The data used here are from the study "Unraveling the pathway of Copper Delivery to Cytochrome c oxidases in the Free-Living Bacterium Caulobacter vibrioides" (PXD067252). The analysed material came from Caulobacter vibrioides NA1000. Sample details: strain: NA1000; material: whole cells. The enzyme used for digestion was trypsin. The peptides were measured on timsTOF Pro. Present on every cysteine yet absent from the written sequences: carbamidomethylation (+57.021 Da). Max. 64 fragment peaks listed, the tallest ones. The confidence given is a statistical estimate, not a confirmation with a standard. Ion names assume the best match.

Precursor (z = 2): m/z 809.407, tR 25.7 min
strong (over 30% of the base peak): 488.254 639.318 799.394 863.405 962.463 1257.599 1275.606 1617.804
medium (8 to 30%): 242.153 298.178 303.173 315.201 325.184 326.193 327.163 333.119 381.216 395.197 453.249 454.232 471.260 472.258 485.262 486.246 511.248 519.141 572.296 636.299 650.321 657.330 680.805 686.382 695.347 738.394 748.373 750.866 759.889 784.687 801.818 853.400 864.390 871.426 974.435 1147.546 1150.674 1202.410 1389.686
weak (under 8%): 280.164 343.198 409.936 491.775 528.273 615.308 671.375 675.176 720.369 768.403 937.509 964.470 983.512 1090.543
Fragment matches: y2 at 303.173, y4 at 488.254, y6 at 748.373, y7 at 863.405, y8 at 962.463, y9 at 1090.543, y10 at 1147.546, y11 at 1275.606, b3 at 343.198, b4 at 471.260, b5 at 528.273, b9 at 983.512, y11-18 at 1257.599, b3-18 at 325.184, b4-18 at 453.249, b4-17 at 454.232, b5-17 at 511.248, b6-17 at 639.318, b8-17 at 853.400, a3 at 315.201, p at 1617.804, int(M(ox)NA) at 333.119
ID: QTIQGQVDLM(ox)NAQR 0.99
Monoisotopic mass: 1616.7941 Da; Intensity explained: 54%; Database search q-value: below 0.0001; Protein: Membrane fusion protein (MFP) family protein (rsaE, A0A0H3C6E1); Protein positions: 154-167; Taxon: Caulobacter vibrioides; Observed mass: 1616.799 Da